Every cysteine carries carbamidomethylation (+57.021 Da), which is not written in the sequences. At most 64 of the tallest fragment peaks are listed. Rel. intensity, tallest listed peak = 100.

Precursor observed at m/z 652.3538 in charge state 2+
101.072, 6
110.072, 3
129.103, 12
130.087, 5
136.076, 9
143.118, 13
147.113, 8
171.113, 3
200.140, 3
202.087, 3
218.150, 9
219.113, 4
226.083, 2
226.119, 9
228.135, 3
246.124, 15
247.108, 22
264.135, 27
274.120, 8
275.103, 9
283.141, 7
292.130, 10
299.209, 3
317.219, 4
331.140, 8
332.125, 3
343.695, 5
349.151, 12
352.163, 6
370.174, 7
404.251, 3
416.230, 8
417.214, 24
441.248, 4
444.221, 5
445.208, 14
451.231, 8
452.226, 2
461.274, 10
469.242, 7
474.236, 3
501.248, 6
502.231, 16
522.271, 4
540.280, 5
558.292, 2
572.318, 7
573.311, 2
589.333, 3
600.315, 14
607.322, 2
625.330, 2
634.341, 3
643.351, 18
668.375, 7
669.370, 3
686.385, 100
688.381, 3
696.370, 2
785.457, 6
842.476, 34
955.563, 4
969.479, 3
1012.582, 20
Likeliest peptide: QYGIGVPQGSVAK (almost certain)
Molecular formula: C58H94N16O18 | Monoisotopic mass: 1302.6932 Da | Intensity explained: 77% | Cleavages seen: 11 of 12 | Residues whose order the peaks leave open: Q1-Y2
Peak annotations:
101.072, 6 [a1]
110.072, 3 [?]
129.103, 12 [y1-H2O]
130.087, 5 [y1-NH3]
136.076, 9 [immonium Y]
143.118, 13 [internal GI-CO]
147.113, 8 [y1]
171.113, 3 [internal GI]
200.140, 3 [y2-H2O]
202.087, 3 [?]
218.150, 9 [y2]
219.113, 4 [?]
226.083, 2 [?]
226.119, 9 [internal PQ]
228.135, 3 [internal GIG]
246.124, 15 [?]
247.108, 22 [?]
264.135, 27 [a2]
274.120, 8 [b2-H2O]
275.103, 9 [b2-NH3]
283.141, 7 [internal PQG]
292.130, 10 [b2]
299.209, 3 [y3-H2O]
317.219, 4 [y3]
331.140, 8 [b3-H2O]
332.125, 3 [b3-NH3]
343.695, 5 [y7^2+]
349.151, 12 [b3]
352.163, 6 [?]
370.174, 7 [internal PQGS]
404.251, 3 [y4]
416.230, 8 [?]
417.214, 24 [?]
441.248, 4 [?]
444.221, 5 [b4-H2O]
445.208, 14 [b4-NH3]
451.231, 8 [?]
452.226, 2 [?]
461.274, 10 [y5]
469.242, 7 [internal PQGSV]
474.236, 3 [?]
501.248, 6 [b5-H2O]
502.231, 16 [b5-NH3]
522.271, 4 [?]
540.280, 5 [internal PQGSVA]
558.292, 2 [?]
572.318, 7 [?]
573.311, 2 [?]
589.333, 3 [y6]
600.315, 14 [b6-H2O]
607.322, 2 [?]
625.330, 2 [?]
634.341, 3 [?]
643.351, 18 [precursor-H2O^2+]
668.375, 7 [y7-H2O]
669.370, 3 [?]
686.385, 100 [y7]
688.381, 3 [?]
696.370, 2 [?]
785.457, 6 [y8]
842.476, 34 [y9]
955.563, 4 [y10]
969.479, 3 [b10-H2O]
1012.582, 20 [y11]

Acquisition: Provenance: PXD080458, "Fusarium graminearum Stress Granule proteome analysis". Sampled organism(s): Fusarium graminearum. Experimental condition: extract: stress granule-enriched fraction. Protease for the digest: trypsin. Spectra were acquired on Q Exactive.